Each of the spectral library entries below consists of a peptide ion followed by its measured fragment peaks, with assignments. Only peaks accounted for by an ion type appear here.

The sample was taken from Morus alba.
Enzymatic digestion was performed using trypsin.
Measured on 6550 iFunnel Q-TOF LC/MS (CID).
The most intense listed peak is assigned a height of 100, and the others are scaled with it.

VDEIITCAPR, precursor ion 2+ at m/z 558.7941
902.476:11.4 = y8,773.429:22.5 = y7
660.343:100.0 = y6,643.331:13.7 = y6-NH3
549.776:9.9 = prec-H2O^2,547.264:67.8 = y5
509.252:17.3 = y9^2,471.239:9.8 = internal DEII
457.226:88.3 = b4,446.212:26.9 = y4
358.159:9.3 = internal DEI,344.143:66.8 = b3
343.208:11.3 = y3,243.133:23.4 = internal EI
215.137:24.9 = internal IT,215.100:48.3 = b2
187.105:12.3 = a2,86.096:49.2 = L/I immonium
72.080:43.6 = V immonium
Confidence: 90%